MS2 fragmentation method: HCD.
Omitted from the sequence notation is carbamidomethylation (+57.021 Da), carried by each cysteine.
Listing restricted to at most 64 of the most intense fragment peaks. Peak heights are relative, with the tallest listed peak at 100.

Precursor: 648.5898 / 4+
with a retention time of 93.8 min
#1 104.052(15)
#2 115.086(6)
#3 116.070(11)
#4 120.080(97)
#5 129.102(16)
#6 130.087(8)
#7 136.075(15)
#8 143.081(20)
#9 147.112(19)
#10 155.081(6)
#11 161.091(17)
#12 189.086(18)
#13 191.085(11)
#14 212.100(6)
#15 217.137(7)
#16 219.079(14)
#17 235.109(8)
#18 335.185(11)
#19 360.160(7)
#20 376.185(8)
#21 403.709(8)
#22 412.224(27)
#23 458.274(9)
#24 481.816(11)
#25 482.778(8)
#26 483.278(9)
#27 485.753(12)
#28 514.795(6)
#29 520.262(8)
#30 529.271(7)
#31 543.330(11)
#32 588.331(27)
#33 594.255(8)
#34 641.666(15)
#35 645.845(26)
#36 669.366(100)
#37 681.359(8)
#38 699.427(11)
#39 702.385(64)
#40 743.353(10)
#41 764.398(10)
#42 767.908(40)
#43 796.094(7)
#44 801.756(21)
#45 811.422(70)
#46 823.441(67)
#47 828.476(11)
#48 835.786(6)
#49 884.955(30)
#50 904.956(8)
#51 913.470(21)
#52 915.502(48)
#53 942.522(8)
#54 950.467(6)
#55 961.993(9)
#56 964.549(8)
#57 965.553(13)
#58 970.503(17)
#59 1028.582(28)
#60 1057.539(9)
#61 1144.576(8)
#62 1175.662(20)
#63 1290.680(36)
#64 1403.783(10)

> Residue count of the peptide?
Residues: 22.

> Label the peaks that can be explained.
- 147.112: y1
- 543.330: y4
- 699.427: y5
- 828.476: y6
- 915.502: y7
- 1028.582: y8
- 514.795: y8²⁺
- 1175.662: y9
- 588.331: y9²⁺
- 1290.680: y10
- 645.845: y10²⁺
- 1403.783: y11
- 702.385: y11²⁺
- 767.908: y12²⁺
- 811.422: y13²⁺
- 884.955: y14²⁺
- 913.470: y15²⁺
- 961.993: y16²⁺
- 641.666: y16³⁺
- 801.756: y20³⁺
- 189.086: b2
- 458.274: b4
- 669.366: b6
- 335.185: b6²⁺
- 823.441: b8
- 412.224: b8²⁺
- 970.503: b9
- 485.753: b9²⁺
- 1057.539: b10
- 529.271: b10²⁺
- 129.102: y1-H2O
- 130.087: y1-NH3
- 904.956: y15-NH3²⁺
- 403.709: b8-NH3²⁺
- 520.262: b10-H2O²⁺
- 161.091: a2
- 155.081: internal PG
- 191.085: internal SM-CO
- 219.079: internal SM
- 235.109: internal FS
- 360.160: internal MLD
- 376.185: internal LDF
- 104.052: imm(M)
- 120.080: imm(F)

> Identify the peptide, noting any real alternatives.
STIRPNPGFSMLDFLSERPWIK [near certain]

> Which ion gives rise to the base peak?
The peak at m/z 669.366 is assigned to b6, which represents the first 6 residues (STIRPN), charge 1+.

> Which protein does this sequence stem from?
Adipocyte plasma membrane-associated protein (APMAP, Q9HDC9), residues 321 to 342.